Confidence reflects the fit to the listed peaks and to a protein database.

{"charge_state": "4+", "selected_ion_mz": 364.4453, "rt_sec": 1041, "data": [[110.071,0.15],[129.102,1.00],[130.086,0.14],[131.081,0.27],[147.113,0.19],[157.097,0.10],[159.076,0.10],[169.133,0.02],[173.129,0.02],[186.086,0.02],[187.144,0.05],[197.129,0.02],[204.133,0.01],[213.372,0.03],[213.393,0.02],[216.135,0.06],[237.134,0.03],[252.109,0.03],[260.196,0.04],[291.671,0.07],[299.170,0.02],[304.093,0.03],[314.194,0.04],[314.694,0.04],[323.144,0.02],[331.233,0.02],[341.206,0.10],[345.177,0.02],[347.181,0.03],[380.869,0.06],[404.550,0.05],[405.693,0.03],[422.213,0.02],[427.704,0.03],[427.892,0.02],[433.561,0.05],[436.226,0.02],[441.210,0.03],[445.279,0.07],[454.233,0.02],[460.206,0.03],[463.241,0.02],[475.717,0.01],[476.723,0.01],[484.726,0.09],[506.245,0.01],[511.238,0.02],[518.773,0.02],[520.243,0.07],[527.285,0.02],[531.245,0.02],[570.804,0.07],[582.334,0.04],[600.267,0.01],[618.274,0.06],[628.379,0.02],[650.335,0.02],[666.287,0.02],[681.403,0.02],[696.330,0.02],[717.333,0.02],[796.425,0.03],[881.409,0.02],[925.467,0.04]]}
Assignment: GVSASKEDVHNAIK
Match confidence: very high, 99%
Mass error: -0.3 ppm
Share of listed intensity explained: 78%
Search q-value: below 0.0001
Ion assignments: 147.113 = y1, 260.196 = y2, 331.233 = y3, 445.279 = y4, 582.334 = y5, 291.671 = y5^2, 681.403 = y6, 341.206 = y6^2, 796.425 = y7, 925.467 = y8, 463.241 = y8^2, 527.285 = y9^2, 570.804 = y10^2, 380.869 = y10^3, 404.550 = y11^3, 433.561 = y12^3, 157.097 = b2, 130.086 = y1-NH3, 454.233 = y8-H2O^2, 518.773 = y9-NH3^2, 129.102 = a2, 216.135 = a3, 131.081 = int SA-CO, 159.076 = int SA, 186.086 = int NA, 237.134 = int VH, 252.109 = int HN, 299.170 = int NAI, 323.144 = int HNA, 345.177 = int SKE, 422.213 = int VHNA, 436.226 = int HNAI, 460.206 = int SKED, 110.071 = immonium H

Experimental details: The sample originates from Maribacter sp. MAR_2009_72. Experimental condition: strain: MAR_2009_72 (DSM 29384); material: cells; medium: HaHa_100V with 0.3 g/L casamino acids; treatment: galactose; dose: 2 g/L; time: harvest at OD600 0.25. Digestion enzyme: trypsin. Setup: Q Exactive HF, HCD.